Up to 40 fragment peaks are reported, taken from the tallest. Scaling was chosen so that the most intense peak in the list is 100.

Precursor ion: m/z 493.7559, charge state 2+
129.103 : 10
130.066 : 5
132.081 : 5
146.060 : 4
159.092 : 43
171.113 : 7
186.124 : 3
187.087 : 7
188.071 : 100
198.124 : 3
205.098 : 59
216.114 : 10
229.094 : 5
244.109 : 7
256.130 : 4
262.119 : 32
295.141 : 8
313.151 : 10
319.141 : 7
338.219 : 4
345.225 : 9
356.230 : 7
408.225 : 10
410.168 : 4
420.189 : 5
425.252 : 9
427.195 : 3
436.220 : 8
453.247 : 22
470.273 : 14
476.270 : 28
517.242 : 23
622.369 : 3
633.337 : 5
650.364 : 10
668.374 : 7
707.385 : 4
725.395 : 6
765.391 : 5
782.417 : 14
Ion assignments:
- y1 +W, 205.098
- y2 +G, 262.119
- y3 +G, 319.141
- y4 +T, 420.189
- y5 +P, 517.242
- b3 +KLN, 356.230
- b4 +N, 470.273
- b6 +PT, 668.374
- b7 +G, 725.395
- b8 +G, 782.417
- y1-H2O, 187.087
- y2-H2O, 244.109
- b3-H2O, 338.219
- b4-NH3, 453.247
- b6-H2O, 650.364
- b7-H2O, 707.385
- b8-NH3, 765.391
- internal NN, 229.094
- internal PTG, 256.130
- internal NPT-H2O, 295.141
- internal NPT, 313.151
- internal NNPT, 427.195
- imm(W), 159.092
Proposed peptide: KLNNPTGGW
Certainty: 0.99
Molecular formula: C44H67N13O13
Calculated mass: 985.4981 Da
Backbone bonds with an ion: 6 of 8
Protein: Large ribosomal subunit protein uL30 (rpl-7, O01802)
Species: Caenorhabditis elegans
Precursor neutral mass: 985.497 Da
Order not shown by the fragments: K1-N3

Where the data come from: Sample: Caenorhabditis elegans. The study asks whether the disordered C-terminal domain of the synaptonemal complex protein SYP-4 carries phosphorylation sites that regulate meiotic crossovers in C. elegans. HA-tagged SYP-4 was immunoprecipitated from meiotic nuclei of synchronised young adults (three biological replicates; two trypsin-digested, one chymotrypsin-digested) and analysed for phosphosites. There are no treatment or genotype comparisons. Conditions of this sample: strain: syp-4::ha(ie29); gfp::cosa-1(meIs8); genotype: HA-tagged SYP-4, GFP-tagged COSA-1; material: meiotic nuclei from germline; time: young adult (48 hours after L1); medium: peptone-enriched nematode growth medium with E. coli OP50; treatment: bait: anti-HA antibody (SYP-4::HA); extract: anti-HA immunoprecipitation, in-gel digestion. Digestion of the proteins employed chymotrypsin.